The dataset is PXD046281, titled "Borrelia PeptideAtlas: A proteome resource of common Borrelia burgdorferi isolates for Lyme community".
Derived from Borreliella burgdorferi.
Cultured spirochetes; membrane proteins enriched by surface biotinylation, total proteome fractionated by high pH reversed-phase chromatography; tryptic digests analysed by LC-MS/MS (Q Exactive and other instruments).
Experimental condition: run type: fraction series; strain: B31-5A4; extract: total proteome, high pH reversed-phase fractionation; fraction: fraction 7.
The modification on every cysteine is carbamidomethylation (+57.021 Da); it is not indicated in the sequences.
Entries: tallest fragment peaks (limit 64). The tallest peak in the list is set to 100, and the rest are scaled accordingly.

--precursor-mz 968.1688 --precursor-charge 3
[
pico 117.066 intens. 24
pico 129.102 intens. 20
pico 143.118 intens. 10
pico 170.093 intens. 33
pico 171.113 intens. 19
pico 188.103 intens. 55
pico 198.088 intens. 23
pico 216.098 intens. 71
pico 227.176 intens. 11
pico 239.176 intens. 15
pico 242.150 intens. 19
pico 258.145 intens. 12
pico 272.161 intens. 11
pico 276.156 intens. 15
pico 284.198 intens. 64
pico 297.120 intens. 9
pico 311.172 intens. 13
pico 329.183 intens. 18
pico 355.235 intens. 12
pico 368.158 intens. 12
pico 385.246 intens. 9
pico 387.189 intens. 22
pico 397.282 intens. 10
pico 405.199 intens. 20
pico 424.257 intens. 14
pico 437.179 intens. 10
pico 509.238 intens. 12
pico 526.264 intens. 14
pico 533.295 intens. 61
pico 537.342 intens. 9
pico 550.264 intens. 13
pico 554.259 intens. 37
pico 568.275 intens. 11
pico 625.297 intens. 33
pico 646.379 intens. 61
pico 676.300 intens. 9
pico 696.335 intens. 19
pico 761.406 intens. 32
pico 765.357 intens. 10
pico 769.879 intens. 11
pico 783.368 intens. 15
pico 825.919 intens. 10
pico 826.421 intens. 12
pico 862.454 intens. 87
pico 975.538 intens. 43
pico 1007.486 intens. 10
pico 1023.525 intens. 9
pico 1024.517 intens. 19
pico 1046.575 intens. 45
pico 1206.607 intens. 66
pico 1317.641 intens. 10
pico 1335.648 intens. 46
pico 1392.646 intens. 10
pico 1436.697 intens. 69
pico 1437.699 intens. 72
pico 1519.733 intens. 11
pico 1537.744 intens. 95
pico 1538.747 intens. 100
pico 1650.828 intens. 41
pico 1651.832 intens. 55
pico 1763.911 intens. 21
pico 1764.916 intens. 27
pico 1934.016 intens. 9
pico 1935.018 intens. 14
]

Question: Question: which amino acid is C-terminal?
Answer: It is lysine (K).

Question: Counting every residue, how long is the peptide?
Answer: Residues: 27.

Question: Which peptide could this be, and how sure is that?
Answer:
1. [Acetyl]-SALQNAASIAGLLLTTECAITDIKEEK | highly likely, 90%

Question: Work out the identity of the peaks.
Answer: 129.102 [y1-18] | 143.118 [GL-28 internal] | 171.113 [GL internal] | 227.176 [LL internal] | 242.150 [LQ internal] | 258.145 [y2-18] | 272.161 [ASI internal] | 276.156 [y2] | 284.198 [GLL internal] | 329.183 [SIAG internal] | 355.235 [IAGL internal] | 387.189 [y3-18] | 397.282 [GLLL internal] | 405.199 [y3] | 533.295 [y4] | 646.379 [y5] | 761.406 [y6] | 825.919 [y14(2+)] | 826.421 [y14(2+) 13C] | 862.454 [y7] | 975.538 [y8] | 1046.575 [y9] | 1206.607 [y10] | 1317.641 [y11-18] | 1335.648 [y11] | 1436.697 [y12] | 1437.699 [y12 13C] | 1519.733 [y13-18] | 1537.744 [y13] | 1538.747 [y13 13C] | 1650.828 [y14] | 1651.832 [y14 13C] | 1763.911 [y15] | 1764.916 [y15 13C] | 1934.016 [y17] | 1935.018 [y17 13C]

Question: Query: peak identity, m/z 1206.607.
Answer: The peak at m/z 1206.607 is assigned to y10, which represents the last 10 residues (CAITDIKEEK), charge 1+.

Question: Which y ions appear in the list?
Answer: y2, y3, y4, y5, y6, y7, y8, y9, y10, y11, y12, y13, y14, y15 and y17.

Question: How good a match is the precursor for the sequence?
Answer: Error in ppm: -5.5 (calculated m/z 968.1741).